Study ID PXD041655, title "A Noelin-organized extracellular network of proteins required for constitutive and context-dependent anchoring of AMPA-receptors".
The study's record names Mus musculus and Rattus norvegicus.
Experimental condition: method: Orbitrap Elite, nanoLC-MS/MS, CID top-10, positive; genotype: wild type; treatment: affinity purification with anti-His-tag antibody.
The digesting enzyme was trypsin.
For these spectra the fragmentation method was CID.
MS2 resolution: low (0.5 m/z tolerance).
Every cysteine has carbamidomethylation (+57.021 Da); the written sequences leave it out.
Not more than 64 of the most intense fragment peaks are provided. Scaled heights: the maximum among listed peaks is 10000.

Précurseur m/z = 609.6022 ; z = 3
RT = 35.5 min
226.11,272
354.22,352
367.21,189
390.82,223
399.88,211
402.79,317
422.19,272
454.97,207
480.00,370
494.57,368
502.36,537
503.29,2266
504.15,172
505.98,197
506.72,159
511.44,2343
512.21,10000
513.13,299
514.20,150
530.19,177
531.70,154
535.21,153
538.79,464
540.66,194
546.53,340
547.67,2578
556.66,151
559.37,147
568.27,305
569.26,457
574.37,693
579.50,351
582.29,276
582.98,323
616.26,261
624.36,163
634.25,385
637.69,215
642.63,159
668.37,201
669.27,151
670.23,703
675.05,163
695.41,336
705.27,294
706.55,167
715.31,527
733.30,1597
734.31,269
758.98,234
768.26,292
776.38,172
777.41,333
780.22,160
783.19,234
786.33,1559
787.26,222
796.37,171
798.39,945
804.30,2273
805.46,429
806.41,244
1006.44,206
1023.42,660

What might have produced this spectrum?
CICTVVAPQQTM(ox)CSR
Probability correct: 0.99

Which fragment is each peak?
422.19: y(3); 569.26: y(4); 670.23: y(5); 798.39: y(6); 1023.42: y(8); 512.21: y(8)++; 547.67: y(9)++; 777.41: y(13)++; 535.21: b(4); 634.25: b(5); 733.30: b(6); 804.30: b(7); 402.79: b(7)++; 1006.44: y(8)-NH3; 503.29: y(8)-H2O++; 616.26: b(5)-H2O; 715.31: b(6)-H2O; 786.33: b(7)-H2O; 734.31: b(6) isotope; 787.26: b(7)-H2O isotope; 805.46: b(7) isotope